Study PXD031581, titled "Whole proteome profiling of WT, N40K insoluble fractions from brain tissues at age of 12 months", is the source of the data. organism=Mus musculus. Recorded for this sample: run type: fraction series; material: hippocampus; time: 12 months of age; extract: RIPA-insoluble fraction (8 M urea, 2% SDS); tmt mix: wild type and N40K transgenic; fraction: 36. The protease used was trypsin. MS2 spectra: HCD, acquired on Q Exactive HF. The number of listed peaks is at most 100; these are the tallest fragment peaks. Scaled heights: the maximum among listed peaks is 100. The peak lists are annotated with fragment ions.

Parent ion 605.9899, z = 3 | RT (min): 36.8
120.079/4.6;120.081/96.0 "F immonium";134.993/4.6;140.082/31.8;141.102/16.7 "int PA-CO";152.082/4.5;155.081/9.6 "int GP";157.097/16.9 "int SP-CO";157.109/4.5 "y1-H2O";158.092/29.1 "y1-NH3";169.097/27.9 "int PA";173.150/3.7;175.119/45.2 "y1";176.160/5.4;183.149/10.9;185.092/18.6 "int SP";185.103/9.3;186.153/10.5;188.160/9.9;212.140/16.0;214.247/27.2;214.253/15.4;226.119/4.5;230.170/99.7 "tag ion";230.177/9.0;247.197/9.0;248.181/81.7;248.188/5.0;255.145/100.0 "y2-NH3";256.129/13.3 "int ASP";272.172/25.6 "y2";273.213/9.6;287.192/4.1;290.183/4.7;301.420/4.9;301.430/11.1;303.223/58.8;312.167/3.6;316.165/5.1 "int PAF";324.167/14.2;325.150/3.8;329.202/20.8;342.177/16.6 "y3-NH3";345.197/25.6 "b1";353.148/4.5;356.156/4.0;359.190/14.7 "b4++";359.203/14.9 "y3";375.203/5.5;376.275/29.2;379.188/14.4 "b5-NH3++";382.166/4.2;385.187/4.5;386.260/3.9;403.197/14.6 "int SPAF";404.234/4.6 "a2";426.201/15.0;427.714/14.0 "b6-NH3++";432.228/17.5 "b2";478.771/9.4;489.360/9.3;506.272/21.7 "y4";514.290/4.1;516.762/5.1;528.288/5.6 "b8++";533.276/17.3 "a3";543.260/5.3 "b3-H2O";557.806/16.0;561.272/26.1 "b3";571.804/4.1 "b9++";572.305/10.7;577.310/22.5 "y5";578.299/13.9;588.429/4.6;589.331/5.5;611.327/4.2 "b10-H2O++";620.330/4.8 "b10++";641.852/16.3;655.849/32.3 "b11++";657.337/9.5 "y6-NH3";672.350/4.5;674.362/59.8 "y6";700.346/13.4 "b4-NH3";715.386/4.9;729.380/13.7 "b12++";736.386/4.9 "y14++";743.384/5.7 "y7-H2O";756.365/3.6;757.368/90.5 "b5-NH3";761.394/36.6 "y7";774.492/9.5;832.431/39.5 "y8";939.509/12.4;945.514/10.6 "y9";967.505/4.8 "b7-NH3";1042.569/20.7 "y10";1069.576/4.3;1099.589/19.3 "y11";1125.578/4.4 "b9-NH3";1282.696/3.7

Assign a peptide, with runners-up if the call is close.
[+229.1629]-DSERGPLASPAFSPR
Match confidence: firm
Other possibilities: none found

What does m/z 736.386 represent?
The ion y14++ accounts for m/z 736.386: the last 14 residues (SERGPLASPAFSPR), charge 2+.